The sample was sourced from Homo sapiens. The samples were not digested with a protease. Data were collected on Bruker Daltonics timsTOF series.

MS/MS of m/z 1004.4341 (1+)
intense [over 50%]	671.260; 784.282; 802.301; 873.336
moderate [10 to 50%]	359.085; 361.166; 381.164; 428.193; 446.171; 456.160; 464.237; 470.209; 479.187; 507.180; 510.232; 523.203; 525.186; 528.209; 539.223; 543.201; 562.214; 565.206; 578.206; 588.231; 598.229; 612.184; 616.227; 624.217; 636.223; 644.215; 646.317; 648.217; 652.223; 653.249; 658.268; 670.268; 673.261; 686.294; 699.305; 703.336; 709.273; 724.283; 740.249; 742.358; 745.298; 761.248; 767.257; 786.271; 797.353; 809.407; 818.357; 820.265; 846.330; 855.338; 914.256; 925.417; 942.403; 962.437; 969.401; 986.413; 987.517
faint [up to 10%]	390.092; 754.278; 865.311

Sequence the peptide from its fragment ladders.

Converting the precursor at m/z 1004.4341 (1+) to neutral mass gives 1003.427 Da.

Reading from the C-terminal end, the y series starts at water plus a proton (19.018):
y(n) 646.317: +627.299 = a gap, left open
y(n) 703.336: +57.019 = G
y(n) 818.357: +115.021 = D
Final y -> MH+: 186.08 = possibly W, or A + D, or E + G

b series, N-terminal end first, starting from the mass of a proton (1.007):
b(n) 456.160: +455.153 = a gap, left open
b(n) 543.201: +87.041 = S
b(n) 671.260: +128.059 = Q
b(n) 802.301: +131.041 = M
b(n) 873.336: +71.035 = A
Whole peptide (MH+, less water) minus the last b ion: 113.09 = L/I

Between the cleavages of b 456.160 and y 646.317, by the precursor mass: 97.04 = P

From these steps alone: <gap 186.08>DGPSQMAL. I and L are not distinguished.

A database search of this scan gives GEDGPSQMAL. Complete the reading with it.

The gap of 186.08 is GE, calculated 186.064.
Its calculated mass is 1003.428 Da, and the precursor gives 1003.427.

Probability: 99%
Peak labels: 456.16 = b5, 525.19 = b6-H2O, 543.20 = b6, 646.32 = y6, 653.25 = b7-H2O, 671.26 = b7, 703.34 = y7, 784.28 = b8-H2O, 802.30 = b8, 818.36 = y8, 855.34 = b9-H2O, 873.34 = b9, 986.41 = precursor-H2O